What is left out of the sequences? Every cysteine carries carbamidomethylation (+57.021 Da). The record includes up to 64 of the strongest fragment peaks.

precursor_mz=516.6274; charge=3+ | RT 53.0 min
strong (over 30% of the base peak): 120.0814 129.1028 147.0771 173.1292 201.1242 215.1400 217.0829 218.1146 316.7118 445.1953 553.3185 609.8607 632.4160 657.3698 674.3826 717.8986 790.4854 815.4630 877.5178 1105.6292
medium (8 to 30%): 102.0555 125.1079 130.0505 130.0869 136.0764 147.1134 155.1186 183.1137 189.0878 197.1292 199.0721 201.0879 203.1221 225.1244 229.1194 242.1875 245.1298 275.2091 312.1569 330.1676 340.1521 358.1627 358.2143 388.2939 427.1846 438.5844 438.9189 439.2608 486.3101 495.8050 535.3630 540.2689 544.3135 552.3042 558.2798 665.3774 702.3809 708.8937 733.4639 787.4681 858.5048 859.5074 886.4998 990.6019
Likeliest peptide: LSEIDLSGTPFLKK (high, 99%)
Modified residues: none | Chemical formula: C71H118N16O22 | Mass error: -0.2 ppm | Intensity explained: 76% | Observed mass: 1546.860 Da | Residues the ladder does not order: none
Fragment ions: y1 +K = 147.1134, y2 +K = 275.2091, y3 +L = 388.2939, y4 +F = 535.3630, y5 +P = 632.4160, y5++ = 316.7118, y6 +T = 733.4639, y7 +G = 790.4854, y8 +S = 877.5178, y8++ = 439.2608, y9 +L = 990.6019, y9++ = 495.8050, y10 +D = 1105.6292, y10++ = 553.3185, y11++ +I = 609.8607, y12++ +E = 674.3826, y13++ +S = 717.8986, b2 +LS = 201.1242, b3 +E = 330.1676, b5 +ID = 558.2798, y1-H2O = 129.1028, y1-NH3 = 130.0869, y8-H2O = 859.5074, y10-H2O++ = 544.3135, y12-H2O++ = 665.3774, y13-H2O++ = 708.8937, b2-H2O = 183.1137, b3-H2O = 312.1569, b5-H2O = 540.2689, a2 = 173.1292, SE-CO internal = 189.0878, SE-H2O internal = 199.0721, SE internal = 217.0829, ID internal = 229.1194, LK internal = 242.1875, PF internal = 245.1298, EID-H2O internal = 340.1521, EID internal = 358.1627, PFL internal = 358.2143, SEID internal = 445.1953, PFLK internal = 486.3101, immonium E = 102.0555, immonium F = 120.0814

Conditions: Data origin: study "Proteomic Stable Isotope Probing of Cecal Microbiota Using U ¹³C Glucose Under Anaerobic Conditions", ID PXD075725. The enzyme used for digestion was trypsin. The spectra come from Orbitrap Fusion Lumos, and fragmentation was by HCD.